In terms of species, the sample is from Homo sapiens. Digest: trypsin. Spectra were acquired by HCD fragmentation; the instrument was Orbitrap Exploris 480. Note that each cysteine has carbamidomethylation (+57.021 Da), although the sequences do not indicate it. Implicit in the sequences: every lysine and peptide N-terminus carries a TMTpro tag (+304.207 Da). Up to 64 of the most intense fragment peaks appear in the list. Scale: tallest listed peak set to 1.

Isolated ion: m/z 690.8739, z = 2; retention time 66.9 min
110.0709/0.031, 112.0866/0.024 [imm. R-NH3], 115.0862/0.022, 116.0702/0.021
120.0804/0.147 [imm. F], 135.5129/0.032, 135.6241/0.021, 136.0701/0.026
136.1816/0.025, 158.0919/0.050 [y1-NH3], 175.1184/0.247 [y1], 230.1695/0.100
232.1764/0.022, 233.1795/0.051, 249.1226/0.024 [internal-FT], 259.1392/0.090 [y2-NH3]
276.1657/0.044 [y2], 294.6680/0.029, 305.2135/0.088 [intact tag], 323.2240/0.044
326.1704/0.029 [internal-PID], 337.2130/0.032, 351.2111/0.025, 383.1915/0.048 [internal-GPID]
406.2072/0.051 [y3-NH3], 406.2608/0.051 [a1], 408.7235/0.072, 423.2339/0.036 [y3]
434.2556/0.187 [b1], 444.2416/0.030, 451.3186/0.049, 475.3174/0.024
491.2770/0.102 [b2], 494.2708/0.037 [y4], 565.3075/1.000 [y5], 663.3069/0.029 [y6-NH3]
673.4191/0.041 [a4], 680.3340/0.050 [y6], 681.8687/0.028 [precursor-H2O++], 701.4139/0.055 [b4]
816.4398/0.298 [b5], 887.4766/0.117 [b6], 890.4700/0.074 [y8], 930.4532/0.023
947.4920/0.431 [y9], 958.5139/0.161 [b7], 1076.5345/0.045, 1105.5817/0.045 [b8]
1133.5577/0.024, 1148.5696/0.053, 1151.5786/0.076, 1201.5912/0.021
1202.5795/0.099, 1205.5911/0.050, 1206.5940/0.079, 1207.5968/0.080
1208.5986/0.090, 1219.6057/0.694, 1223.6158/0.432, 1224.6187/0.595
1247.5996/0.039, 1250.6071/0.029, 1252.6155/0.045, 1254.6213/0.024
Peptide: EGPIDAAFTR
Probability: 99%
Could also be: n/a
PTMs: only the fixed ones
Molecular formula: C55[13C]7H98N14[15N]2O19
Calculated monoisotopic mass: 1379.7370 Da
Share of listed intensity explained: 53%
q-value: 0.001
Order taken from the database: P3-I4